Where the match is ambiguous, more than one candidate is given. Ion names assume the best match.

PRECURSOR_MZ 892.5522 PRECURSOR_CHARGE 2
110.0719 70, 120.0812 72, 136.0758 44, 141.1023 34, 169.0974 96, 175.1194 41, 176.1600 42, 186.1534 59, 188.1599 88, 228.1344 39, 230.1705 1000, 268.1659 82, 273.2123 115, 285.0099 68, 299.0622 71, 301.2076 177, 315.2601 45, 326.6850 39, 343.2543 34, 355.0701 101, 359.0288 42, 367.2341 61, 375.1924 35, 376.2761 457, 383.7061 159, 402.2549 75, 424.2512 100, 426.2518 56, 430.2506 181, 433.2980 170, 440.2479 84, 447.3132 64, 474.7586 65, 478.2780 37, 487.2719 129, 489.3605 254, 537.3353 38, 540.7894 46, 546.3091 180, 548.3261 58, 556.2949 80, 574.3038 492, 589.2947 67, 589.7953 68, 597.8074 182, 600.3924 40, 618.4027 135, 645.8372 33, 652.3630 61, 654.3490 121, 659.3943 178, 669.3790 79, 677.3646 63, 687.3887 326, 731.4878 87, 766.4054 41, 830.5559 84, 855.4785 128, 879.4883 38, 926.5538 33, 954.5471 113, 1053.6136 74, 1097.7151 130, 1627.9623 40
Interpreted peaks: 376.28 [y1] | 489.36 [y2] | 618.40 [y3] | 731.49 [y4] | 830.56 [y5] | 1097.72 [y8] | 301.21 [b1] | 430.25 [b2] | 487.27 [b3] | 574.30 [b4] | 687.39 [b5] | 855.48 [b7] | 954.55 [b8] | 1053.61 [b9] | 600.39 [y3-H2O] | 556.29 [b4-H2O] | 669.38 [b5-H2O] | 273.21 [a1] | 402.25 [a2] | 546.31 [a4] | 659.39 [a5] | 926.55 [a8] | 141.10 [internal PA-CO] | 169.10 [internal PA] | 268.17 [internal PAV] | 367.23 [internal PAVV] | 230.17 [cleaved tag]
Proposed peptide: [+229.1629]-AEGSLPAVVIEIK[+229.1629], confident, 99%
Modified residues: a TMT 6/10/11-plex tag on the N-terminus and a TMT 6/10/11-plex tag on K13 | Formula: C76[13C]8H144N16[15N]2O23 | Calculated monoisotopic mass: 1783.0861 Da | Error: +2.1 ppm | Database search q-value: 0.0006 | Protein match: Proton-coupled zinc antiporter SLC30A1 (Slc30a1, Q60738)

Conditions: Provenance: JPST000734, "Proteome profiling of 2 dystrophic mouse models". Sampled organism(s): Mus musculus. Experimental condition: strain: C57BL/6 background; material: tibialis anterior muscle; health: mixed: healthy and Duchenne muscular dystrophy models; multiplexed genotypes: wild type, mdx, mdx52 (3 mice each); fraction: IEF fraction 48. The protease here was trypsin. The spectra come from Q Exactive, and fragmentation was by HCD.